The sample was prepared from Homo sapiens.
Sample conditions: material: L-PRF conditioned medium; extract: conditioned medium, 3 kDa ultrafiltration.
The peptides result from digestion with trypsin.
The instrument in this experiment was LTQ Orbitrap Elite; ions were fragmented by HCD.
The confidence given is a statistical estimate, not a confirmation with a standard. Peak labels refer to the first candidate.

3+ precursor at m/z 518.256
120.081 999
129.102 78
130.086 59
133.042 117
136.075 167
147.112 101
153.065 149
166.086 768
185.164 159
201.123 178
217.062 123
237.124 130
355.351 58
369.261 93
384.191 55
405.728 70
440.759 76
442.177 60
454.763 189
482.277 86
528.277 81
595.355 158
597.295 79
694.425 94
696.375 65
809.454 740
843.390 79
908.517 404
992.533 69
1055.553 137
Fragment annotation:
ion	m/z
imm F	120.08
imm C(cam)	133.04
y1	166.09
a2	185.16
y2	237.12
b3	369.26
b8++	454.76
b9++	528.28
b5	595.36
b6	694.43
b7	809.45
b8	908.52
b9	1055.55
Interpretation: LVRPEVDVM[+15.9949]C[+57.0215]TAF, confident, 99%
Theoretical neutral mass: 1551.7425 Da; Intensity explained: 72%; Source protein: Albumin (ALB, P02768); Protein positions: 139-151; Termini: one end was not made by the enzyme